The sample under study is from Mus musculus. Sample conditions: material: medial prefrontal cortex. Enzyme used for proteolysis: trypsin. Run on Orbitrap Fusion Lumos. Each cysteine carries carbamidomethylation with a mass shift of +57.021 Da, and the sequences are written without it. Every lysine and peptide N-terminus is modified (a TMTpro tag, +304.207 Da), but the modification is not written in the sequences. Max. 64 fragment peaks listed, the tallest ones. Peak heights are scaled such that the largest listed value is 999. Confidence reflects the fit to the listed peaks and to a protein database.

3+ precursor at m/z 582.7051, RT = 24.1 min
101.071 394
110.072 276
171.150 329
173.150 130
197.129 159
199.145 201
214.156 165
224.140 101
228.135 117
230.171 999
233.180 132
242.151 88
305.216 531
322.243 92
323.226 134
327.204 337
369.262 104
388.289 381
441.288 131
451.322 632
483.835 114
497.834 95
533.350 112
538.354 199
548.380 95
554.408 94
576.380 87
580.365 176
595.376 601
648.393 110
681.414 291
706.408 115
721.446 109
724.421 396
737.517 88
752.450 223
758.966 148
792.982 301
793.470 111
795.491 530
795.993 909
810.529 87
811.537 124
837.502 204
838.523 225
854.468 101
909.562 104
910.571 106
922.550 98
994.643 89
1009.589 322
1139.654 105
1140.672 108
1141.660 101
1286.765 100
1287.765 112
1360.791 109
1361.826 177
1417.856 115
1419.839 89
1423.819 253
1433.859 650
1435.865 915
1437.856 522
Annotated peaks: 451.322 (y1 +K), 580.365 (y2 +E), 681.414 (y3 +T), 752.450 (y4 +A), 922.550 (y6 +GL), 1009.589 (y7 +S), 737.517 (b1 +K), 369.262 (b1^2), 441.288 (b3^2 +SG), 994.643 (b4 +L), 497.834 (b4^2), 533.350 (b5^2 +A), 648.393 (b7^2 +TE), 305.216 (intact tag)
Proposed peptide: KSGLATEK [99%]
PTMs: only the fixed ones; Chemical formula: C59[13C]21H139N13[15N]6O22; Calculated mass: 1745.0869 Da; Error: +3.8 ppm; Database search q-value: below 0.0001; From protein: Cytoskeleton-associated protein 5 (Ckap5, A2AGT5); Organism: Mus musculus; Neutral mass: 1745.093 Da